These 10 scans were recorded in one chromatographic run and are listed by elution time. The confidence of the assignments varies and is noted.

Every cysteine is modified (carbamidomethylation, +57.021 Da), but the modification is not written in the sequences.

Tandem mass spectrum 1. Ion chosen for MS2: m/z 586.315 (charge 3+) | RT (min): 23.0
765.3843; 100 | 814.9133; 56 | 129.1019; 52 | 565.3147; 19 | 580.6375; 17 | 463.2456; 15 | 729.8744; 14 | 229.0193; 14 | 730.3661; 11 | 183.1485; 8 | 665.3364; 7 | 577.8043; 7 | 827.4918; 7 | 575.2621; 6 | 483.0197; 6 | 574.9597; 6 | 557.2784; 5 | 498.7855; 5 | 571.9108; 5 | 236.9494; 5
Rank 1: KVAEQERTAQQLRAE
Reliability: 90%
PTMs: none
Formula: C72H125N25O26
Protein: Nuclear mitotic apparatus protein 1 (NUMA1, Q14980)
Peak annotations: b8-NH3(2+) 463.25, parent-NH3(3+) 580.64, y11(2+) 665.34, y12(2+) 729.87, y13(2+) 765.38, y14(2+) 814.91

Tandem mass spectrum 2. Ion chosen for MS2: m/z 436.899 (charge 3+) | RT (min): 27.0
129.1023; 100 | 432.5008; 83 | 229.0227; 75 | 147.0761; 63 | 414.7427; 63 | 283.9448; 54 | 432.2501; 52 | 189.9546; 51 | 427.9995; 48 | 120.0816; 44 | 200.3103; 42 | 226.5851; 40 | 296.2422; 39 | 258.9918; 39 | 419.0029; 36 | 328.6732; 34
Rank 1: no reliable match

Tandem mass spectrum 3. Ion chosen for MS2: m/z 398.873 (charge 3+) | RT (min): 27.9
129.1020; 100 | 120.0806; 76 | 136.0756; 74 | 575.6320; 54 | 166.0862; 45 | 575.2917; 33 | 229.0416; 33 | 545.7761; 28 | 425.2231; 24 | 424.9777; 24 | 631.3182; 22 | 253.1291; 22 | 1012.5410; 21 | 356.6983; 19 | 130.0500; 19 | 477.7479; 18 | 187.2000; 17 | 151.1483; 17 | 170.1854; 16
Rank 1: no peptide assigned

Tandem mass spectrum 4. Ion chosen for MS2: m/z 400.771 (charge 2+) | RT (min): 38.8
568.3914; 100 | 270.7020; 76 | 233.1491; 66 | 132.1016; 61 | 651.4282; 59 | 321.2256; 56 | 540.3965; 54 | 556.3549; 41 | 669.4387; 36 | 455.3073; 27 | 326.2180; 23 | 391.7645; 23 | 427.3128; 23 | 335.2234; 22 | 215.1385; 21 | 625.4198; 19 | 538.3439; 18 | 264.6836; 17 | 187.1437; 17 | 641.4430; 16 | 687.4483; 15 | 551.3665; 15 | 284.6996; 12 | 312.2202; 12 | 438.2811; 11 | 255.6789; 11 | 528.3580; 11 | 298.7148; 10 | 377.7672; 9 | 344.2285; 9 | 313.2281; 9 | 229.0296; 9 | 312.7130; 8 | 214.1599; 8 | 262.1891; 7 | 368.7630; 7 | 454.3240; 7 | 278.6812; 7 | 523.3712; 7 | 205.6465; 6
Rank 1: KRGILTL
Reliability: 40%
Peak annotations: y1 132.10, y2-H2O 215.14, y2 233.15, b5(2+) 284.70, b6-H2O(2+) 326.22, b6(2+) 335.22, parent-H2O(2+) 391.76, a4 427.31, b4-NH3 438.28, b4 455.31, a5 540.40, b5-NH3 551.37, b5 568.39, a6 641.44, b6-H2O 651.43, b6 669.44

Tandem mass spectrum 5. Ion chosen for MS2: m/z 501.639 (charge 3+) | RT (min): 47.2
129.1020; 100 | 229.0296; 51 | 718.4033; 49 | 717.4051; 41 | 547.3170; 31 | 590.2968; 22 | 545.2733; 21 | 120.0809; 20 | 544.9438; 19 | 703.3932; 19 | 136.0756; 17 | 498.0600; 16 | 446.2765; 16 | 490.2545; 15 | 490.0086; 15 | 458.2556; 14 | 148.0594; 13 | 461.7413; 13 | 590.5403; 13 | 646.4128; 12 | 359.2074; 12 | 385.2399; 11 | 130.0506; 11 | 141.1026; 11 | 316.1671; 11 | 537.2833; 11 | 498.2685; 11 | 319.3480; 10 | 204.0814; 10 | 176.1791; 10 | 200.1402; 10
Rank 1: no reliable match

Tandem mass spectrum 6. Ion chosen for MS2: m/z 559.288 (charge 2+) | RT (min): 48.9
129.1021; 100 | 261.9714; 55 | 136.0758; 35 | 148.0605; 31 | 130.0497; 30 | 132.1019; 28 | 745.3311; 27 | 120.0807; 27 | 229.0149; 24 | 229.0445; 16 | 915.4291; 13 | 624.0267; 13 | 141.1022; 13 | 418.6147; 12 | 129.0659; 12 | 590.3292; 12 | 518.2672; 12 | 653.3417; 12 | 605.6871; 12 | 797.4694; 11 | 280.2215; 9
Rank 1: no peptide assigned

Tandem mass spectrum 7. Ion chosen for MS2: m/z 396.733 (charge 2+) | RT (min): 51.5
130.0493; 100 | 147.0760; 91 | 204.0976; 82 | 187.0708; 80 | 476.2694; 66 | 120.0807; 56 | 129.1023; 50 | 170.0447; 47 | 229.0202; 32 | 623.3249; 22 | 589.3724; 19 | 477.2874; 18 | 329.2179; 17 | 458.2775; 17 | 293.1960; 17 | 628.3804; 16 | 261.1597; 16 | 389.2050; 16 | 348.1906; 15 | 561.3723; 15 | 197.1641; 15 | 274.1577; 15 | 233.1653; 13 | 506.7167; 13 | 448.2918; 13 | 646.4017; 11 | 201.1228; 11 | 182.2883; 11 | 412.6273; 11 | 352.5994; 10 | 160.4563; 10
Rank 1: KSLFLGQ
Reliability: 70%
Peak annotations: immonium F 120.08, y1-NH3 130.05, y1 147.08, y2-NH3 187.07, int. SL 201.12, y2 204.10, int. LF-CO 233.17, int. LF 261.16, b3 329.22, int. SLF 348.19, b4-H2O 458.28, a5 561.37, b5 589.37, b6-H2O 628.38

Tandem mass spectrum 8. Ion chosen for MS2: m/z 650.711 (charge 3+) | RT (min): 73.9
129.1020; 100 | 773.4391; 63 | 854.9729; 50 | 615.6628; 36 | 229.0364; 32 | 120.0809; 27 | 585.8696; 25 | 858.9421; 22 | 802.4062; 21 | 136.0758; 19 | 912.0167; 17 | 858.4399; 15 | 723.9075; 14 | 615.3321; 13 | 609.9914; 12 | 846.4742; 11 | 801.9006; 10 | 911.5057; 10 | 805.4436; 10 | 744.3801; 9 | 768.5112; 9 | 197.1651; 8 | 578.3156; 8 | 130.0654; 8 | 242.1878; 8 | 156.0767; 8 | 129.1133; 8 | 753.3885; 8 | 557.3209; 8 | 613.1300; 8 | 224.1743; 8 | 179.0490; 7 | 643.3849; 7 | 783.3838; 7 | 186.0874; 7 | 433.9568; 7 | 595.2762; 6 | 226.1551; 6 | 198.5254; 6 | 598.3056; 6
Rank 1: KIYPYDSLIVTNRIRV
Reliability: 90%
PTMs: none
Formula: C90H148N24O24
Protein: Actin-binding LIM protein 2 (ABLIM2, Q6H8Q1)
Peak annotations: immonium R 129.11, immonium Y 136.08, b2-H2O 224.17, b2 242.19, y10(2+) 585.87, y11(2+) 643.38, y13(2+) 773.44, y14-NH3(2+) 846.47, y14(2+) 854.97, y15(2+) 911.51

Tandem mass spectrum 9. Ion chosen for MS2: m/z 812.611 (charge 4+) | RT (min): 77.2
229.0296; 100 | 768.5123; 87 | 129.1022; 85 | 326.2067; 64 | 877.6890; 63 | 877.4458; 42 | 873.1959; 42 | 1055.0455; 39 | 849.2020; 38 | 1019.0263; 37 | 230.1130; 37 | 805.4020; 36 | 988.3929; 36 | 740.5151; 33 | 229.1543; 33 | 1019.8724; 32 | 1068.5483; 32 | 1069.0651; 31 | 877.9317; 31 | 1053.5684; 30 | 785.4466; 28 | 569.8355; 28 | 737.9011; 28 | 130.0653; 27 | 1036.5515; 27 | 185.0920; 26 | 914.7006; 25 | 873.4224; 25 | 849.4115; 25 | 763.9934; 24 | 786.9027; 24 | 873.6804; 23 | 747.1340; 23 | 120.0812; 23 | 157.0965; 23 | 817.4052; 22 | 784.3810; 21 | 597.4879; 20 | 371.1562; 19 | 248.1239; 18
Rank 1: none found

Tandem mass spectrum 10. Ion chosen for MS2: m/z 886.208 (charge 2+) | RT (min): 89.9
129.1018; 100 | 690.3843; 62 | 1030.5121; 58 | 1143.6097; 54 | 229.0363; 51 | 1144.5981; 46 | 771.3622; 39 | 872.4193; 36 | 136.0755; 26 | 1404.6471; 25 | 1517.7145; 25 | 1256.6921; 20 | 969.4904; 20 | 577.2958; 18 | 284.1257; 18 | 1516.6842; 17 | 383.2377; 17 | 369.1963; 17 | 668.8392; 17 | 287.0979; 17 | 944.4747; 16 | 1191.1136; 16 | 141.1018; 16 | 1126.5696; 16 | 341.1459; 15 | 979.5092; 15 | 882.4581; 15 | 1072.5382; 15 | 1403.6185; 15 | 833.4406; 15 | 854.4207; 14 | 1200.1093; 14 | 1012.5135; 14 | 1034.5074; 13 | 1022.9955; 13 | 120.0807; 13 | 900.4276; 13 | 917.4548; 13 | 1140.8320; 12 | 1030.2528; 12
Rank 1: none found

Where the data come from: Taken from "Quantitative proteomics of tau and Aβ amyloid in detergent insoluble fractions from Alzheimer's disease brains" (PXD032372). Taxon: Homo sapiens. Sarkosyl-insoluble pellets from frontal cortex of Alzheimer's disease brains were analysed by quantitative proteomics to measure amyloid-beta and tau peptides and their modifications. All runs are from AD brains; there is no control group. Sample conditions: material: frontal cortex; clinical group: Alzheimer's disease. Enzymatic digestion was performed using Lys-N. How were the spectra acquired? On Orbitrap Eclipse, using HCD.